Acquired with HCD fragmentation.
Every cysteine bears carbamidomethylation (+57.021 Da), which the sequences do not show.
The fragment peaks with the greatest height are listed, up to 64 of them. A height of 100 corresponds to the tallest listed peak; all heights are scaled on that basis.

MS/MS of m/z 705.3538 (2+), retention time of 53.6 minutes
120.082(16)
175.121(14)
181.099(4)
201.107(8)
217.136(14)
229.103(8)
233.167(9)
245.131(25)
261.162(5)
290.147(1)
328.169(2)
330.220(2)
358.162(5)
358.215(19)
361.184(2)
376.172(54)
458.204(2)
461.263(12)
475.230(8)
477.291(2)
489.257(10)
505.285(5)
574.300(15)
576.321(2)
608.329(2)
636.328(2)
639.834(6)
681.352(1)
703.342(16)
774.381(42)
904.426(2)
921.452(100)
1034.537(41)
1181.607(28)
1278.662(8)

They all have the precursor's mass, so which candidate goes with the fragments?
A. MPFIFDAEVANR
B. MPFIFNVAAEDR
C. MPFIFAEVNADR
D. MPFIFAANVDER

Choose C, MPFIFAEVNADR. Counting the matched b and y ions gives 11 for A, 12 for B, 16 for C and 12 for D.

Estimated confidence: 99%
Fragment matches: {"immonium F": 120.08, "y1": 175.12, "a2": 201.11, "int. PF-28": 217.14, "b2": 229.10, "int. FI-28": 233.17, "int. PF": 245.13, "int. FI": 261.16, "y2": 290.15, "b3-18": 358.16, "int. PFI": 358.22, "y3": 361.18, "b3": 376.17, "y4-17": 458.20, "a4": 461.26, "y4": 475.23, "b4": 489.26, "int. PFIF": 505.29, "y5": 574.30, "int. PFIFA": 576.32, "a5": 608.33, "b5": 636.33, "y11^2": 639.83, "y6": 703.34, "y7": 774.38, "y8-17": 904.43, "y8": 921.45, "y9": 1034.54, "y10": 1181.61, "y11": 1278.66}